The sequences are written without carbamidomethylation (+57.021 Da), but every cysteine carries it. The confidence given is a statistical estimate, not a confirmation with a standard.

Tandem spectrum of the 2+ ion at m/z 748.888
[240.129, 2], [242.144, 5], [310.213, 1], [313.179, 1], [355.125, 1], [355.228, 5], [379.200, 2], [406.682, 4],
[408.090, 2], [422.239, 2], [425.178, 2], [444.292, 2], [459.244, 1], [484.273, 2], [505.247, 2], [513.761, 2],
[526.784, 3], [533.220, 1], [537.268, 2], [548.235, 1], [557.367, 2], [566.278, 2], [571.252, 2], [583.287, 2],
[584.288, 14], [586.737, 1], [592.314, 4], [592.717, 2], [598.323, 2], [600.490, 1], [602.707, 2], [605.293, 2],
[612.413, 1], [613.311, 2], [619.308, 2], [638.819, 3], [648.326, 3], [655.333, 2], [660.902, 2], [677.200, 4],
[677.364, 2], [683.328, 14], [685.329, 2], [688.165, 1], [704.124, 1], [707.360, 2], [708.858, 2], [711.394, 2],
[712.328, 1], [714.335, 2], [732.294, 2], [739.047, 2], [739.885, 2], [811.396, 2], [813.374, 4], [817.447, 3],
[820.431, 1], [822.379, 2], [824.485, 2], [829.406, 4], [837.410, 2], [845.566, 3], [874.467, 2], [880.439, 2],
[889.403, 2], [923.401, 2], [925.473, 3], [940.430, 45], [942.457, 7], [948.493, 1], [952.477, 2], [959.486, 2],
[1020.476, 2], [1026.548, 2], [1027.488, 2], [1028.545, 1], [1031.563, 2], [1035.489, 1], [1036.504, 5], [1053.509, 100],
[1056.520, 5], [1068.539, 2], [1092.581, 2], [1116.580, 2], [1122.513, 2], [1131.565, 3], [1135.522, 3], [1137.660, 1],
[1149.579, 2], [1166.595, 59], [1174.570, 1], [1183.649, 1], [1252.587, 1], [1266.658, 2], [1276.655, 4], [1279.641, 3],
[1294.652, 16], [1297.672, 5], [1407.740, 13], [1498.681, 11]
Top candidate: TPEQQVEQILQIA (90%)
Modifications: none
Elemental formula: C65H109N17O23
Calculated mass: 1495.7882 Da
Share of listed intensity explained: 57%
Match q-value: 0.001
Termini: one end was not made by the enzyme
Order not shown by the fragments: T1-V6, E7-Q8
Fragment annotation: b9 1053.51, b10 1166.60, b8 940.43, b11 1294.65, b6 683.33, b12 1407.74, internal QIL 355.23, b11-H2O 1276.66, a6 655.33, a11 1266.66, b8-NH3 923.40, internal EQIL 484.27, precursor-H2O++ 739.89, b10-NH3 1149.58, y5 557.37, b9-H2O 1035.49

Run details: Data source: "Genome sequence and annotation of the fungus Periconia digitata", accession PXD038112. Source species: Periconia digitata. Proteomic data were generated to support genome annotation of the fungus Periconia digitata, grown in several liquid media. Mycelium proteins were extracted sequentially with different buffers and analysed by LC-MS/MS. Experimental condition: strain: Y3 (CNCM I-4278); material: mycelium. The sample was digested using trypsin. The experiment used timsTOF Pro as its mass spectrometer.